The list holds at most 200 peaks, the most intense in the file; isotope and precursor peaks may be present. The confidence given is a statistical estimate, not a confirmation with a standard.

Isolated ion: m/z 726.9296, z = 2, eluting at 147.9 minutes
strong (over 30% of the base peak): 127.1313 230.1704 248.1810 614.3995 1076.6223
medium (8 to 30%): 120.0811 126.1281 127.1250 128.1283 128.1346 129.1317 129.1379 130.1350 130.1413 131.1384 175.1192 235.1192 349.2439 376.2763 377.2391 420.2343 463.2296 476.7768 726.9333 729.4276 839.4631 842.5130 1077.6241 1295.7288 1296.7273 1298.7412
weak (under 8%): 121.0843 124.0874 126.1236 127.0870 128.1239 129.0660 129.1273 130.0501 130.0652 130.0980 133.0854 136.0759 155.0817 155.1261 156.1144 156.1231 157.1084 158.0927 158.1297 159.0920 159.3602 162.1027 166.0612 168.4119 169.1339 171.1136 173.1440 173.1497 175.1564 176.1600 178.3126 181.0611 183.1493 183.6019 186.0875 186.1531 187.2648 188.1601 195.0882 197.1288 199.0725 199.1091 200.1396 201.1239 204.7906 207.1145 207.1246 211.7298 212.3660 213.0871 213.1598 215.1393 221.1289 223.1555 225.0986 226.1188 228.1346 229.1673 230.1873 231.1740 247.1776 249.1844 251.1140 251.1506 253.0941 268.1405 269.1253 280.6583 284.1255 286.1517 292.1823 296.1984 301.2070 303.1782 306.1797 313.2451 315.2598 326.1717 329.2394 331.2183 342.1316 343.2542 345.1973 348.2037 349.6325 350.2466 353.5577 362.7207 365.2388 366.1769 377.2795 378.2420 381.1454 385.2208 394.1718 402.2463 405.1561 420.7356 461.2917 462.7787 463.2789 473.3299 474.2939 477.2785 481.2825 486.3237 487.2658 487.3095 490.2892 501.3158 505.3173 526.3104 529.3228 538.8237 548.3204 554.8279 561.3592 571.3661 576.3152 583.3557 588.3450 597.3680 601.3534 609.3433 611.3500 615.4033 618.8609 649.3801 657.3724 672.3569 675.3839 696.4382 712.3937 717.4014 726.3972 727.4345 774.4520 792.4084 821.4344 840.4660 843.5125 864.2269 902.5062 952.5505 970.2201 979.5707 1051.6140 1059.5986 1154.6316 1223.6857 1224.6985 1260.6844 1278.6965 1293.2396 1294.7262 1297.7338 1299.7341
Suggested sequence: [TMT6plex]-FPHIDLVVQR
Reliability: 99%
Explained intensity: 71%; Bonds covered: 9 of 9; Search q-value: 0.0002; Organism: Homo sapiens
Annotated peaks: 120.0811 = imm(F), 121.0843 = imm(F) iso1, 126.1236 = tag reporter, 126.1281 = tag reporter, 127.1250 = tag reporter, 127.1313 = tag reporter, 128.1239 = tag reporter, 128.1283 = tag reporter, 128.1346 = tag reporter, 129.1273 = tag reporter, 129.1317 = tag reporter, 129.1379 = tag reporter, 130.1350 = tag reporter, 130.1413 = tag reporter, 131.1384 = tag reporter, 157.1084 = y1-H2O+, 158.0927 = y1-NH3+, 175.1192 = y1+, 200.1396 = int. VQ-CO, 207.1246 = int. PH-CO, 213.1598 = int. LV, 223.1555 = int. HI-CO, 228.1346 = int. VQ, 230.1704 = cleaved tag, 231.1740 = cleaved tag iso1, 235.1192 = int. PH, 251.1506 = int. HI, 286.1517 = y2-NH3+, 303.1782 = y2+, 348.2037 = int. PHI, 349.2439 = a1+, 350.2466 = a1+ iso1, 366.1769 = int. HID, 377.2391 = b1+, 378.2420 = b1+ iso1, 385.2208 = y3-NH3+, 402.2463 = y3+, 420.2343 = b5++, 420.7356 = b5++ iso1, 463.2296 = int. PHID, 474.2939 = b2+, 476.7768 = b6++, 477.2785 = b6++ iso1, 481.2825 = y8-H2O++, 490.2892 = y8++, 501.3158 = y4+, 526.3104 = b7++, 576.3152 = int. PHIDL, 583.3557 = a3+, 597.3680 = y5-NH3+, 611.3500 = b3+, 614.3995 = y5+, 615.4033 = y5+ iso1, 675.3839 = int. PHIDLV, 712.3937 = y6-NH3+, 726.9333 = parent++, 727.4345 = parent++ iso1, 729.4276 = y6+, 839.4631 = b5+, 840.4660 = b5+ iso1, 842.5130 = y7+, 843.5125 = y7+ iso1, 952.5505 = b6+, 979.5707 = y8+, 1051.6140 = b7+, 1059.5986 = y9-NH3+, 1076.6223 = y9+, 1077.6241 = y9+ iso1

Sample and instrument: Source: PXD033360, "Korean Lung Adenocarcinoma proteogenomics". Species: Homo sapiens. Experimental condition: material: lung tissue; clinical group: never-smoker lung adenocarcinoma without EGFR or ALK alteration; extract: tryptic peptides, high-pH reversed-phase fraction, global proteome; fraction: 19. The protease here was trypsin. For these measurements the instrument was Q Exactive and fragmentation was done by HCD.